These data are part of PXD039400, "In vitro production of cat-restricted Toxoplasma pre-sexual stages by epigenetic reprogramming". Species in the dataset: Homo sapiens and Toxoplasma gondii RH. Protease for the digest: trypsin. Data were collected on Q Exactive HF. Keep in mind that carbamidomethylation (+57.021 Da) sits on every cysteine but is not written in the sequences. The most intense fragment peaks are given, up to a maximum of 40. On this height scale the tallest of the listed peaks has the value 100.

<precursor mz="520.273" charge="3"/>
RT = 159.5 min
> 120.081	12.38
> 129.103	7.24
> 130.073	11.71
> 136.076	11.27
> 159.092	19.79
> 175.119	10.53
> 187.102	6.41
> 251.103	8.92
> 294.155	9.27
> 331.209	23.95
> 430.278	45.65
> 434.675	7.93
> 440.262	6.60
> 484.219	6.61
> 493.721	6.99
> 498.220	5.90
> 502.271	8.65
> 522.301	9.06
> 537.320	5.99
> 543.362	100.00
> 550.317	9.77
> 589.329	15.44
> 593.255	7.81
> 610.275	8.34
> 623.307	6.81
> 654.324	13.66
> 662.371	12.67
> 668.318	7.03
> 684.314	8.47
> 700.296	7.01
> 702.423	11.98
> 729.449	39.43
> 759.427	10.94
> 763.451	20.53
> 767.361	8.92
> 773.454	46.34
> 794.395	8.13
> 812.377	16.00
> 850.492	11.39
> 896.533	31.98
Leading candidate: EKEEQWWLVVGR
ID confidence: 99%
Other contenders: none
Molecular formula: C72H107N19O20; Explained intensity: 41%; Backbone bonds with an ion: 6 of 11; From protein: Putative activating signal cointegrator 1 complex subunit 3 family 1 ASCC3L1 (BN1205_063760, A0A125YK31); Location: 2136-2147; Species: Toxoplasma gondii
Ions assigned: Imm-W (159.092); y1 (175.119); y3 (331.209); y4 (430.278); b4-H2O (498.220); y8++ (522.301); y5 (543.362); y6 (729.449)